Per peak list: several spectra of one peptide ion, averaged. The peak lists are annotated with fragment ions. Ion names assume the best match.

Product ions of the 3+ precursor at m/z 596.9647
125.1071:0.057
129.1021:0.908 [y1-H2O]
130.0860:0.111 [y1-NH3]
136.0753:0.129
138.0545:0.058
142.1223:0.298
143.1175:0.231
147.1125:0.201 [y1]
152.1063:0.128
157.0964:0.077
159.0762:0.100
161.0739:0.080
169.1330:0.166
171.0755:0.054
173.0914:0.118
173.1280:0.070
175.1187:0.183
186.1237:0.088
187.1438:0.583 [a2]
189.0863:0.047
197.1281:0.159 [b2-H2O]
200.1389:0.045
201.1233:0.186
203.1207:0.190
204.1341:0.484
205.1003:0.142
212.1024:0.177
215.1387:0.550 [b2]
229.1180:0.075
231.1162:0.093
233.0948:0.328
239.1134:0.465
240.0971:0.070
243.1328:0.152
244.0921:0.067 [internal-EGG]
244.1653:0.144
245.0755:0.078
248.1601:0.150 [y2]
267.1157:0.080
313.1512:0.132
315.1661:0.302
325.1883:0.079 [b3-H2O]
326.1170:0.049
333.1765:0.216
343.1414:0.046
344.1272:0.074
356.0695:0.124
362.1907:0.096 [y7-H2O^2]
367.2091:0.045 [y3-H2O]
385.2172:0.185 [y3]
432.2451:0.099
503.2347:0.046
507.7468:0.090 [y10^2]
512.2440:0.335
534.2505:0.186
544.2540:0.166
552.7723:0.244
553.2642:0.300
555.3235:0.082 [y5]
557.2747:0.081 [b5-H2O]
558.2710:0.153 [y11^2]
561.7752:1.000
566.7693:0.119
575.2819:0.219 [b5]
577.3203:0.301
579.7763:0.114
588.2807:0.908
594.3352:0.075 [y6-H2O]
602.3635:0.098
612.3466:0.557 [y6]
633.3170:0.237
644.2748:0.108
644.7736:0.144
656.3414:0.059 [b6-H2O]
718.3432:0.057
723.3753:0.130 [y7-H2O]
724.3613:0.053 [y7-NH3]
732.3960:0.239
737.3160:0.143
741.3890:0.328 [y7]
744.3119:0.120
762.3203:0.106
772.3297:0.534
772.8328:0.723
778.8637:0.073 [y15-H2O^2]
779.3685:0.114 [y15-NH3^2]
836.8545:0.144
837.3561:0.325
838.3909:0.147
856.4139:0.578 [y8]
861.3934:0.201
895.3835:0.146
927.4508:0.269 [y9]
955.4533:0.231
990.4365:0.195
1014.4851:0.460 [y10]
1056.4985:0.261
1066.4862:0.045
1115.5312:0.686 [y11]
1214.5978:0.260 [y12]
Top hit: LTQTMVTSADEGGLHTK
ID confidence: firm
Formula: C74H125N21O28S
Calculated monoisotopic mass: 1787.8724 Da
Bonds covered: 12 of 16
From protein: Type II NADH:quinone oxidoreductase (ndh, P00393)
Residues whose order the peaks leave open: L1-T2, Q3-M5, G13-L14

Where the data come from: Taxon: Escherichia coli. The peptide ions were fragmented by HCD.